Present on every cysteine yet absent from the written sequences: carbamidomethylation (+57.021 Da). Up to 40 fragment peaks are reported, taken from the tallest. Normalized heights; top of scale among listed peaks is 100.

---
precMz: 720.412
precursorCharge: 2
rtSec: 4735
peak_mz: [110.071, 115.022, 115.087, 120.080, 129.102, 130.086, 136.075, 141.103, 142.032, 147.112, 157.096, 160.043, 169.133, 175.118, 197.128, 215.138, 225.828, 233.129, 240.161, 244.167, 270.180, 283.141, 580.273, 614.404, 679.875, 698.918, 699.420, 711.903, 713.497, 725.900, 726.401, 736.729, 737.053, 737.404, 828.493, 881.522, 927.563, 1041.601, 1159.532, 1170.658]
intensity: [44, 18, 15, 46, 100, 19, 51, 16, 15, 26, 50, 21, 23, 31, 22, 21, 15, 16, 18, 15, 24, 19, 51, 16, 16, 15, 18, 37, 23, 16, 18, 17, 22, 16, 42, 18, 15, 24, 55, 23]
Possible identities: {"(carb)-IIENVDVITRPK": "probable"}
Modifications: carbamylation on the N-terminus
Chemical formula: C63H110N18O20
Monoisotopic mass: 1438.8144 Da
Share of listed intensity explained: 37%
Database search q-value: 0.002
Protein: Actin-related protein 8 (ACTR8, Q9H981)
Organism: Homo sapiens
Peak annotations: 147.11 -> y1 | 244.17 -> y2 | 614.40 -> y5 | 828.49 -> y7 | 927.56 -> y8 | 1041.60 -> y9 | 1170.66 -> y10 | 157.10 -> b1 | 270.18 -> b2 | 130.09 -> y1-NH3 | 129.10 -> a1 | 711.90 -> precursor-NH3²⁺

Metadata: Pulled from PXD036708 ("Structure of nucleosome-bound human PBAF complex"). The sample under study is from Homo sapiens. Conditions of this sample: strain: Expi293F; material: purified recombinant PBAF complex bound to acetylated nucleosome; treatment: DSS cross-linking with ADP-BeF3. The sample was digested using trypsin. Tandem mass spectra were obtained on Q Exactive by means of HCD fragmentation.